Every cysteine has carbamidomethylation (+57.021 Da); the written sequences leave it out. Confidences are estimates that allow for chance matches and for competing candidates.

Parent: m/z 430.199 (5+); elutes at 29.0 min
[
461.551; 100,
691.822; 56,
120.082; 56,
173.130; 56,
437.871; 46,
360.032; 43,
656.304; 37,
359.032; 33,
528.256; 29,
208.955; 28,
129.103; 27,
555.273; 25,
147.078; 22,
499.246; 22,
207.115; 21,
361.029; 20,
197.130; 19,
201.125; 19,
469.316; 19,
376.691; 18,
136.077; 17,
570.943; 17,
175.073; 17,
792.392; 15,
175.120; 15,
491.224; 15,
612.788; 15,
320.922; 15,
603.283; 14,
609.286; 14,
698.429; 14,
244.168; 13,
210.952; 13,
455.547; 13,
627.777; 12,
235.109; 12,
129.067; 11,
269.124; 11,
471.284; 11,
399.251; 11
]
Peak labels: y6^2 376.691, y8^2 +ND 491.224, y9^2 +K 555.273, y10^2 +D 612.788, y11^2 +S 656.304, y11^3 437.871, y12^2 +A 691.822, y12^3 461.551, y13^3 +L 499.246, y14^3 +S 528.256, y16^3 +GA 570.943, y17^3 +D 609.286, b2 +SS 175.073, y1-H2O 129.103, a2 147.078, int(GA) 129.067, int(SL-CO) 173.130, int(SL) 201.125, int(SF-CO) 207.115, int(SF) 235.109, immonium F 120.082
Ranked matches:
1. SSFDGASLASDKNDCKTESK	high
Matched intensity: 66%
Backbone bonds with an ion: 11 of 19
Organism: Homo sapiens
Observed mass: 2145.959 Da

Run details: Species of origin: Homo sapiens. The peptides result from digestion with trypsin. Fragmentation | HCD.